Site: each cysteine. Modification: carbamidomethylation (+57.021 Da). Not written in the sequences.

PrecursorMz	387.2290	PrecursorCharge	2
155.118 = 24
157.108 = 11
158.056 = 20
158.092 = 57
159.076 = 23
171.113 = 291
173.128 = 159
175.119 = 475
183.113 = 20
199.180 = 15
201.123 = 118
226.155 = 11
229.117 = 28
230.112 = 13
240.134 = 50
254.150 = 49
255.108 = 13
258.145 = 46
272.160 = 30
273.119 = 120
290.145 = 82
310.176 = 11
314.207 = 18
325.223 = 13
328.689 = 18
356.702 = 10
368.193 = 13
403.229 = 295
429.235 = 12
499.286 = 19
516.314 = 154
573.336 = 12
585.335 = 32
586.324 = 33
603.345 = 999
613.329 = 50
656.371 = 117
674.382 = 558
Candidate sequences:
#1 VASLLDR | 0.99
Modifications: none
Formula: C33H60N10O11
Mass error: -1.1 ppm
Explained intensity: 95%
Backbone bonds with an ion: 6 of 6
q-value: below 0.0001
Taxon: Ruegeria pomeroyi
Order taken from the database: none
Interpreted peaks: 157.11 (y1-H2O); 158.09 (y1-NH3); 159.08 (int. AS); 171.11 (b2); 173.13 (int. SL-CO); 175.12 (y1); 183.11 (int. SL-H2O); 201.12 (int. SL); 229.12 (int. LD); 240.13 (b3-H2O); 254.15 (int. ASL-H2O); 258.15 (b3); 272.16 (int. ASL); 273.12 (y2-NH3); 290.15 (y2); 314.21 (int. SLL); 328.69 (y6-H2O++); 403.23 (y3); 429.24 (int. SLLD); 499.29 (y4-NH3); 516.31 (y4); 585.34 (y5-H2O); 586.32 (y5-NH3); 603.35 (y5); 656.37 (y6-H2O); 674.38 (y6)

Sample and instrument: Organisms in this study: Alteromonas macleodii and Ruegeria pomeroyi DSS-3. Recorded for this sample: strain: DSS-3; material: cells; medium: acetate. The proteins had been digested by trypsin. Recorded on Orbitrap Fusion.